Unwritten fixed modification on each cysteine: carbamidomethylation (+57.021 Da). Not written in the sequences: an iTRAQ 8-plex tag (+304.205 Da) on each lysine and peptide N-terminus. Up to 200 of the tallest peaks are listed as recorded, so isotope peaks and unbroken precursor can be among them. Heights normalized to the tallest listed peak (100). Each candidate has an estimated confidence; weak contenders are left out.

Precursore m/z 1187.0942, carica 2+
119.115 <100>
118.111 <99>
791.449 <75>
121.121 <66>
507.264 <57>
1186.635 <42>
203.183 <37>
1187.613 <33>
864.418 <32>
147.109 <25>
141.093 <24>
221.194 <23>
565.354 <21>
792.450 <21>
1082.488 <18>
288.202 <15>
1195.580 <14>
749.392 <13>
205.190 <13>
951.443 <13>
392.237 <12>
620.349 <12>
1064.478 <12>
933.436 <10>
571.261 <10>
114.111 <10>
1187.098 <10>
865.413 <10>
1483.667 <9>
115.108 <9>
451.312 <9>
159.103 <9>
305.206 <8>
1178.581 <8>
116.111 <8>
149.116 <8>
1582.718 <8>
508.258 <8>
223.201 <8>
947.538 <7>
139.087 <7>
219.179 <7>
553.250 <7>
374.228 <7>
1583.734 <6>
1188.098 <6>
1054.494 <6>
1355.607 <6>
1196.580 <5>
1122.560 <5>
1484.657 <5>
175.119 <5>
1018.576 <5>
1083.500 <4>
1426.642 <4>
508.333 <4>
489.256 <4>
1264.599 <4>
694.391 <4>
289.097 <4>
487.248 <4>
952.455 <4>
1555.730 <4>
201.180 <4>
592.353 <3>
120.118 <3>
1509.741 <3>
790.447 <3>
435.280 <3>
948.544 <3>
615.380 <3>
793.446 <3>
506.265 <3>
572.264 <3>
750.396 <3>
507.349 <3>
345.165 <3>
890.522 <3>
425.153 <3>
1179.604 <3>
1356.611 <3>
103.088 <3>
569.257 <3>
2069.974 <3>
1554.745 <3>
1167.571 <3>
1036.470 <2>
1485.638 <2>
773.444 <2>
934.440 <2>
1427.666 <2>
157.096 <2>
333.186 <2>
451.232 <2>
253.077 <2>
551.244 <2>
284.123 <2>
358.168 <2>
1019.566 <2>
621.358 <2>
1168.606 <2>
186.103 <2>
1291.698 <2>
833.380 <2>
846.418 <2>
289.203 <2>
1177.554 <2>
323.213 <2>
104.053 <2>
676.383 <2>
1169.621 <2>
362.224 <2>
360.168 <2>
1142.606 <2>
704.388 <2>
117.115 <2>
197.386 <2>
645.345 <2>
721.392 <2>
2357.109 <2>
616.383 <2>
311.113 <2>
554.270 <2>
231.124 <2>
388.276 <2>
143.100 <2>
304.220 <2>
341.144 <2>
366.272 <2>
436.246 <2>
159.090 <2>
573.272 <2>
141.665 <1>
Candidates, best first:
1) SDIEDSMICAGVPEGGK (prob. 99%)
Modifications: only the fixed ones; Formula: C85[13C]14H165N25[15N]2O35S2; Theoretical neutral mass: 2372.1813 Da; Precursor mass error: -3.1 ppm; Share of listed intensity explained: 62%; Cleavages seen: 16 of 16; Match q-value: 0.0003; Neutral mass: 2372.174 Da; Stretches of unproven order: none
Interpreted peaks: imm(M) at 104.053, reporter at 114.111, reporter at 115.108, reporter at 116.111, reporter at 117.115, reporter at 118.111, reporter at 119.115, reporter at 120.118, reporter at 121.121, internal-GV at 157.096, internal-PEG at 284.123, internal-PEGG at 341.144, b1 at 392.237, y1 at 451.312, b2-H2O at 489.256, b2 at 507.264, y2 at 508.333, y3 at 565.354, a3 at 592.353, b3 at 620.349, b3 iso1 at 621.358, y4-H2O at 676.383, y4 at 694.391, a4 at 721.392, b4 at 749.392, b4 iso1 at 750.396, y5-H2O at 773.444, y5 at 791.449, y5 iso1 at 792.450, y5 iso2 at 793.446, b5-H2O at 846.418, b5 at 864.418, y6 at 890.522, b6-H2O at 933.436, b6-H2O iso1 at 934.440, y7 at 947.538, y7 iso1 at 948.544, b6 at 951.443, b6 iso1 at 952.455, y8 at 1018.576, a7 at 1054.494, b7-H2O at 1064.478, b7 at 1082.488, b7 iso1 at 1083.500, a8 at 1167.571, b8-H2O at 1177.554, parent-NH3^2 at 1178.581, b8 at 1195.580, b8 iso1 at 1196.580, y10 at 1291.698, b9 at 1355.607, b9 iso1 at 1356.611, b10 at 1426.642, b11 at 1483.667, y12 at 1509.741, b12 at 1582.718, b12 iso1 at 1583.734

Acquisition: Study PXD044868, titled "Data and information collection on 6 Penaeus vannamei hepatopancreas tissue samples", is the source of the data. The biological source of the sample is Penaeus vannamei. Sample conditions: material: hepatopancreas; treatment: white spot syndrome virus infection; time: 12 h post infection. Proteins were subjected to digestion with trypsin. Mass spectrometer: Q Exactive HF.